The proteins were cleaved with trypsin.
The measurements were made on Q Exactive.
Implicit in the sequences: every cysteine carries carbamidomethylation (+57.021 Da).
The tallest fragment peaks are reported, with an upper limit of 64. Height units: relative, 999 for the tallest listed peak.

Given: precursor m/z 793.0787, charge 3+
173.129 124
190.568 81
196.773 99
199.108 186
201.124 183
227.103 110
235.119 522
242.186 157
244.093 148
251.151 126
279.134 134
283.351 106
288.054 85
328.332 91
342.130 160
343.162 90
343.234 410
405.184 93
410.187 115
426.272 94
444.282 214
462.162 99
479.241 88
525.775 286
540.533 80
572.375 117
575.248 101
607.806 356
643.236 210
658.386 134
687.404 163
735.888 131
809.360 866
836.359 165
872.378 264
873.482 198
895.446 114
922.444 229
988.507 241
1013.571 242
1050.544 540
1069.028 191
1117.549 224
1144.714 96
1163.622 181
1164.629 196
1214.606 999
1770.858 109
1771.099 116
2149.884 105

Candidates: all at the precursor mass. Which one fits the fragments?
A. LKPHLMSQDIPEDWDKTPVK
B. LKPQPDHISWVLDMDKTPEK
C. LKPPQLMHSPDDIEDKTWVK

Choose A, LKPHLMSQDIPEDWDKTPVK. Matched b and y ions: 13 for A, 1 for B and 1 for C.

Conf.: confident
What each peak is:
| m/z | ion |
|---|---|
| 1214.606 | y10 |
| 1050.544 | b9 |
| 235.119 | internal PH |
| 343.234 | y3 |
| 607.806 | y10 2+ |
| 525.775 | b9 2+ |
| 988.507 | y8 |
| 1117.549 | y9 |
| 444.282 | y4 |
| 643.236 | internal PEDWD |
| 873.482 | y7 |
| 1164.629 | b10 iso1 |
| 199.108 | internal TP |
| 1163.622 | b10 |
| 687.404 | y6 |
| 342.130 | internal PED |
| 242.186 | b2 |
| 244.093 | internal QD |
| 251.151 | internal HL |
| 572.375 | y5 |
| 227.103 | internal PE |
| 462.162 | internal MSQD |
| 426.272 | y4-H2O |
| 479.241 | internal PHLM |